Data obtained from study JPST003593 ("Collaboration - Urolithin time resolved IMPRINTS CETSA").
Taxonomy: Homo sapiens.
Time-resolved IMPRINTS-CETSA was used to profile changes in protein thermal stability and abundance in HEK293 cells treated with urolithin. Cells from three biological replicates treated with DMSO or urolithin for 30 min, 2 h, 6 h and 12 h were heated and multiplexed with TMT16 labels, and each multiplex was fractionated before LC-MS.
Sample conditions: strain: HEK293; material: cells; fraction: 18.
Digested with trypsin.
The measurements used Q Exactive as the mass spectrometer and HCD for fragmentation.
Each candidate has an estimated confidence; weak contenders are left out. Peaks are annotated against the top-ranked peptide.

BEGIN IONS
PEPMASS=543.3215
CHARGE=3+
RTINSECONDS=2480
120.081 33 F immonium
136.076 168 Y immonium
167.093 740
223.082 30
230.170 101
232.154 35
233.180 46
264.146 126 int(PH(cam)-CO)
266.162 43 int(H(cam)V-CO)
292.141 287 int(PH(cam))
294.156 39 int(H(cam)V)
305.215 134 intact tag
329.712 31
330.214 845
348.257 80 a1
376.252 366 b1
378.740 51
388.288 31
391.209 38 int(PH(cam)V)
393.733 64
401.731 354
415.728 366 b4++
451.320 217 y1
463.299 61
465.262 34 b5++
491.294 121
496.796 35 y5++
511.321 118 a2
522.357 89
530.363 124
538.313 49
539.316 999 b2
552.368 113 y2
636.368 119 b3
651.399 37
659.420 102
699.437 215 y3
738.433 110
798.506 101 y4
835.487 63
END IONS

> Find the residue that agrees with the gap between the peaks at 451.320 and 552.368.
The match is threonine (T): gap 101.048, residue mass 101.048.

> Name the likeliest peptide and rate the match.
  (tmtpro)-AYPH(cam)VFTK(tmtpro) 90%